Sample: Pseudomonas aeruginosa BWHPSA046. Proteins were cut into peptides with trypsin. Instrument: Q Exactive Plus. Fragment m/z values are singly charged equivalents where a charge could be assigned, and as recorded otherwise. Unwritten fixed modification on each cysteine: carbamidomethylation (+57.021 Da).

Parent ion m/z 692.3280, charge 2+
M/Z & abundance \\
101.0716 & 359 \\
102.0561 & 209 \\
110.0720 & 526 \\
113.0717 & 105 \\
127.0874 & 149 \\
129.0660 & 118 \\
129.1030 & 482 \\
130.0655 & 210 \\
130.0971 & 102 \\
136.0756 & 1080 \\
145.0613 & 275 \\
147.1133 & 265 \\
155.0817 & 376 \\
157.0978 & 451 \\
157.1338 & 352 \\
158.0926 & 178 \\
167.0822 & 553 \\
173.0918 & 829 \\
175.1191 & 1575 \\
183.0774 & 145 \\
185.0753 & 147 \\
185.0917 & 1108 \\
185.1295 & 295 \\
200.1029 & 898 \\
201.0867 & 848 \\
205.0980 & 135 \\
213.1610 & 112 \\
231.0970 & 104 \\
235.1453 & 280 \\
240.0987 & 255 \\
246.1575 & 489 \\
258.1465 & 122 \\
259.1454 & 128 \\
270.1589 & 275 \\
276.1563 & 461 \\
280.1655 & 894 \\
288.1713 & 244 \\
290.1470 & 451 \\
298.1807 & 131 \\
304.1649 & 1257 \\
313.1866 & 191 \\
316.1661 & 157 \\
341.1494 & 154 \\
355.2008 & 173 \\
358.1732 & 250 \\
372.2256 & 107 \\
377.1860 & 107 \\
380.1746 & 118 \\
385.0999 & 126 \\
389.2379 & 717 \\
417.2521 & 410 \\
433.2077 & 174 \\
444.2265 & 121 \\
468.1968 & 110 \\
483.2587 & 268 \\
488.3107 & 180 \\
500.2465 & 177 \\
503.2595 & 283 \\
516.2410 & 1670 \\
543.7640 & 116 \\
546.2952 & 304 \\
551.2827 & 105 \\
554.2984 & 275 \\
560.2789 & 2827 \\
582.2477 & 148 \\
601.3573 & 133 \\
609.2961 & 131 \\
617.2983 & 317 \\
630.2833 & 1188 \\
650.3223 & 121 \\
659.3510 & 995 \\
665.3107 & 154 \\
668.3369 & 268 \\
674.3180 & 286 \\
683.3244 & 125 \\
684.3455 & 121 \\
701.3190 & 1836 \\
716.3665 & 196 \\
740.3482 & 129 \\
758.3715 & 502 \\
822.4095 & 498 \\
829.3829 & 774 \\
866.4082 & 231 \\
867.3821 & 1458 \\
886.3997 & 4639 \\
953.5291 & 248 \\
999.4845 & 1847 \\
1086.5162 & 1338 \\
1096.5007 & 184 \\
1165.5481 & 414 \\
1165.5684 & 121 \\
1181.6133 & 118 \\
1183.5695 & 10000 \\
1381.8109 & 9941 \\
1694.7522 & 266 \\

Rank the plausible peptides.
AEPSLGQANPEDR (prob. 99%)

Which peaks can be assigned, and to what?
1183.57 y(11)+
886.40 y(8)+
999.48 y(9)+
701.32 y(6)+
516.24 y(4)+
175.12 y(1)+
1086.52 y(10)+
630.28 y(5)+
185.09 int PS
200.10 int QA
201.09 b(2)+
173.09 a(2)+
829.38 y(7)+
167.08 int PS-H2O
290.15 y(2)+
157.10 int PS-CO
101.07 immonium Q
483.26 int PSLGQ
102.06 immonium E
158.09 y(1)-NH3+
500.25 y(9)++
183.08 b(2)-H2O+
258.15 int SLG
1165.57 y(11)-H2O+
543.76 y(10)++

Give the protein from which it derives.
Glutamine--tRNA ligase (glnS, Q9I2U8), residues 508 to 520.

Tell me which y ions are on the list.
y1, y2, y4, y5, y6, y7, y8, y9, y10 and y11.

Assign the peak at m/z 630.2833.
The ion y(5)+ gives the peak at m/z 630.2833; it corresponds to the last 5 residues (NPEDR), charge 1+.